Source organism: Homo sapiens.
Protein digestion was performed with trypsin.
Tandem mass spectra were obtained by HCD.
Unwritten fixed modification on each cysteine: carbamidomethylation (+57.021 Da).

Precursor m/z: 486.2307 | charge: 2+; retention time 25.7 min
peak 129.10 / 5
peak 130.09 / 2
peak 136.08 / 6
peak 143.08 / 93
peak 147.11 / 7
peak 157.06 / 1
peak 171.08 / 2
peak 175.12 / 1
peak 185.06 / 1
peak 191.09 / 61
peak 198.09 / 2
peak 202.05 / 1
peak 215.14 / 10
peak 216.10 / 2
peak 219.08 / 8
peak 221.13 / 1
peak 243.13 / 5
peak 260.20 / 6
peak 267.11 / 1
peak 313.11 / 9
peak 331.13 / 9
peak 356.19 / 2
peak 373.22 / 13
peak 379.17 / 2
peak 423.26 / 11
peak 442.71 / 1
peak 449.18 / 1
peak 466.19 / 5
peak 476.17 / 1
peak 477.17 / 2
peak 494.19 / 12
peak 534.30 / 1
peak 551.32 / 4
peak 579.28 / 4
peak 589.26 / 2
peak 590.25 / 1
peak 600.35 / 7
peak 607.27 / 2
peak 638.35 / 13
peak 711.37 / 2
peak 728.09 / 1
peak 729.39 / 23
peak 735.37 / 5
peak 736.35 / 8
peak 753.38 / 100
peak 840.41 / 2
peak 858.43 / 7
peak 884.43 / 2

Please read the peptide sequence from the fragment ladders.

With m/z 486.2307 and charge 2+, the precursor has a neutral mass of 970.447 Da.

Series: y; read from: C-terminus; start: water plus a proton (19.018):
y1 147.11: +128.09 = K
y2 260.20: +113.09 = L/I
y3 423.26: +163.06 = Y
y4 551.32: +128.06 = Q
y5 638.35: +87.03 = S
y6 753.38: +115.03 = possibly D
y7 884.43: +131.05 = M
From the final y ion to the full peptide (MH+): 87.02 = S

Sequence with mass gaps: SM[gap 115.03]SQYLK. L = Leu or Ile.

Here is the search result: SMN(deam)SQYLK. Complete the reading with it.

115.03: N(deam), 115.027 by calculation
The whole peptide comes to 970.443 Da, against 970.447 measured.

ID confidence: 0.99
Peak assignments: 129.10: y1-H2O+, 130.09: y1-NH3+, 136.08: immonium Y, 147.11: y1+, 191.09: a2+, 198.09: internal-SQ-H2O, 216.10: internal-SQ, 219.08: b2+, 260.20: y2+, 313.11: internal-N(deam)SQ-H2O, 331.13: internal-N(deam)SQ, 423.26: y3+, 442.71: y7++, 494.19: internal-N(deam)SQY, 551.32: y4+, 638.35: y5+, 735.37: y6-H2O+, 736.35: y6-NH3+, 753.38: y6+, 884.43: y7+